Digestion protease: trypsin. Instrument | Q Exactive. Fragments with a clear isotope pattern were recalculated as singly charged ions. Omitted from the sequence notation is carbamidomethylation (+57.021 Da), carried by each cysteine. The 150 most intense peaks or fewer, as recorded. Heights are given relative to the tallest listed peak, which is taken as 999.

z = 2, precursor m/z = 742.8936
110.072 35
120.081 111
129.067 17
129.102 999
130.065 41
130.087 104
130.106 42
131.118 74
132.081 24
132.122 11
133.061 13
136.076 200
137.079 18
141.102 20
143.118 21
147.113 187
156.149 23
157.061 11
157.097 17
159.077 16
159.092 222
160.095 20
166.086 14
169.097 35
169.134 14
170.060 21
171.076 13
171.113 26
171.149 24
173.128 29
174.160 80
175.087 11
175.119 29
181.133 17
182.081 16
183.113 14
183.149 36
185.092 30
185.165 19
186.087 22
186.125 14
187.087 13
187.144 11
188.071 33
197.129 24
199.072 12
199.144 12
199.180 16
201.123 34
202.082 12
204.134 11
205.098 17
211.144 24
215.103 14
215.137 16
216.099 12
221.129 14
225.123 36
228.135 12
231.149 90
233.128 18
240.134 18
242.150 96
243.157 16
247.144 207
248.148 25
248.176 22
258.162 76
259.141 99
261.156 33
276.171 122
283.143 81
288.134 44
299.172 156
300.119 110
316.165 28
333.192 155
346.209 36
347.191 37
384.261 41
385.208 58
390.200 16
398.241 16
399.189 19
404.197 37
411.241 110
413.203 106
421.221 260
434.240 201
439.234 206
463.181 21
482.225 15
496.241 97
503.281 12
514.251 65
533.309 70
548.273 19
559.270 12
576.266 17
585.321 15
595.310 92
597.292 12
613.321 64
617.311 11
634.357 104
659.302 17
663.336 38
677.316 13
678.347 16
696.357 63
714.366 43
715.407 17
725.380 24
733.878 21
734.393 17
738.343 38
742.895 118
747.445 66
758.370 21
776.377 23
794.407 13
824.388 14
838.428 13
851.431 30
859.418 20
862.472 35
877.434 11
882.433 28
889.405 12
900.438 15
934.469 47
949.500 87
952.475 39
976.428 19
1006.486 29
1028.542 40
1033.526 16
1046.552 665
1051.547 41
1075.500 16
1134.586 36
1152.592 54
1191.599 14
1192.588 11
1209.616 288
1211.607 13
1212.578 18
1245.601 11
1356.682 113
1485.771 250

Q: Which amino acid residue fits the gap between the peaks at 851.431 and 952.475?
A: Taking the difference yields 101.044, in agreement with threonine (T), residue mass 101.048.

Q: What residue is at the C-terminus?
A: Lysine (K).

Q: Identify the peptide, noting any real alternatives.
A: KFYPSDITVTWK
Match confidence: confident
Lower-ranked matches: none

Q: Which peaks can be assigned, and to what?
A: y1-H2O (129.10) | y9 (1046.55) | y10 (1209.62) | b3-H2O (421.22) | immonium W (159.09) | b3 (439.23) | y3 (434.24) | immonium Y (136.08) | y1 (147.11) | y2 (333.19) | b2 (276.17) | prec^2 (742.90) | y11 (1356.68) | immonium F (120.08) | int(PSD) (300.12) | a3 (411.24) | int(PSDI) (413.20) | y5 (634.36) | y1-NH3 (130.09) | y8 (949.50) | b2-H2O (258.16) | y4 (533.31) | y6 (747.45) | int(PSDIT) (514.25) | int(PSDITV) (613.32) | b10 (1152.59) | b8-H2O (934.47) | int(TW) (288.13) | y1-H2O iso1 (130.11) | b9 (1051.55) | y9-H2O (1028.54) | b8 (952.48) | b6 (738.34) | b10-H2O (1134.59) | y7 (862.47) | int(TV) (201.12) | b7 (851.43) | int(PS) (185.09) | int(TV-CO) (173.13) | y2-NH3 (316.17) | a2 (248.18) | int(YPSD) (463.18) | immonium W iso1 (160.10) | immonium Y iso1 (137.08) | int(PS-CO) (157.10) | b9-H2O (1033.53) | y10-H2O (1191.60) | int(TV-H2O) (183.11) | y10-NH3 (1192.59)

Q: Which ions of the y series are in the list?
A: y1, y2, y3, y4, y5, y6, y7, y8, y9, y10 and y11.